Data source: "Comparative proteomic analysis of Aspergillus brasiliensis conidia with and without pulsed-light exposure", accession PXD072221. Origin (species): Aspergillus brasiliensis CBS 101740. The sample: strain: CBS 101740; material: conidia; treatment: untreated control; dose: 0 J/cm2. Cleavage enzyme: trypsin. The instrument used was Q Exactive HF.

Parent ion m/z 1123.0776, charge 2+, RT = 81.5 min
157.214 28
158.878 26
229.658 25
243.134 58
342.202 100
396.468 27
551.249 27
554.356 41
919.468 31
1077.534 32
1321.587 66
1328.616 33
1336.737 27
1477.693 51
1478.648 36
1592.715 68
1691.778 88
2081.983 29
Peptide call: ELVLVVDGVDEASC(+57.02)GETALLR
Posterior probability: 0.90
Modifications: carbamidomethylation on C14; Calculated monoisotopic mass: 2244.1308 Da; Precursor error: +4.4 ppm; Cleavages seen: 8 of 20; Source protein: Nephrocystin 3-like N-terminal domain-containing protein (ASPBRDRAFT_211648, A0A1L9U3L0); Order taken from the database: E1-L2, L4-V5, G8-V9, D10-E11, A12-S13, C14-R21
Explained peaks: 243.134 -> b2+ | 342.202 -> b3+ | 554.356 -> b5+ | 919.468 -> y8+ | 1077.534 -> y10+ | 1321.587 -> y12+ | 1477.693 -> y14+ | 1592.715 -> y15+ | 1691.778 -> y16+